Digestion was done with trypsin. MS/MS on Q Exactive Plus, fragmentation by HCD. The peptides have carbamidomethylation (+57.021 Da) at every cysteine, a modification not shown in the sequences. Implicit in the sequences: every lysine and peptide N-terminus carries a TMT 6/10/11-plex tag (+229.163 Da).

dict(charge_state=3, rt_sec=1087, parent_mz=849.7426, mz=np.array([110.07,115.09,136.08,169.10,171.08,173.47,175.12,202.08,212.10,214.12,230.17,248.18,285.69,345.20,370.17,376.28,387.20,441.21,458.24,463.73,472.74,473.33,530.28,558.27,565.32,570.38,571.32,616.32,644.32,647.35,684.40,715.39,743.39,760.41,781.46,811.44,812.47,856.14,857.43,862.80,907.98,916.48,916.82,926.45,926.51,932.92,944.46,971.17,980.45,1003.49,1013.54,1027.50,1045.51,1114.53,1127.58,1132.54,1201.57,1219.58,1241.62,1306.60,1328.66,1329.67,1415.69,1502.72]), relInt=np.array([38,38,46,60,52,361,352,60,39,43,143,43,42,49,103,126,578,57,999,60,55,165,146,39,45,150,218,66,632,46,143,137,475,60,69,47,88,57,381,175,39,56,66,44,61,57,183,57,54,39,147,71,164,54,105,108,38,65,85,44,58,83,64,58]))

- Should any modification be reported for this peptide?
  No, there is none to report.

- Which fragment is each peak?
  internal AP 169.10, y1 175.12, internal NS 202.08, internal NV 214.12, cleaved tag 230.17, b1 345.20, y3-NH3 370.17, y3 387.20, y4-NH3 441.21, y4 458.24, b3 530.28, y5 571.32, a4 616.32, b4 644.32, y6 684.40, a5 715.39, b5 743.39, y7 812.47, b6 857.43, b7-H2O 926.45, y8 926.51, b7 944.46, y9 1013.54, b8-H2O 1027.50, b8 1045.51, b9-H2O 1114.53, y10 1127.58, b9 1132.54, b10-H2O 1201.57, b10 1219.58, y11 1241.62, b11 1306.60, y12 1328.66, y12 isotope 1329.67, y13 1415.69, y14 1502.72

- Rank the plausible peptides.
  1. DNANVNSTSSSNNSNQLIAPDR (90%)

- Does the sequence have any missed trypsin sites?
  No site was missed.

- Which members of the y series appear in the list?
  y1, y3, y4, y5, y6, y7, y8, y9, y10, y11, y12, y13 and y14.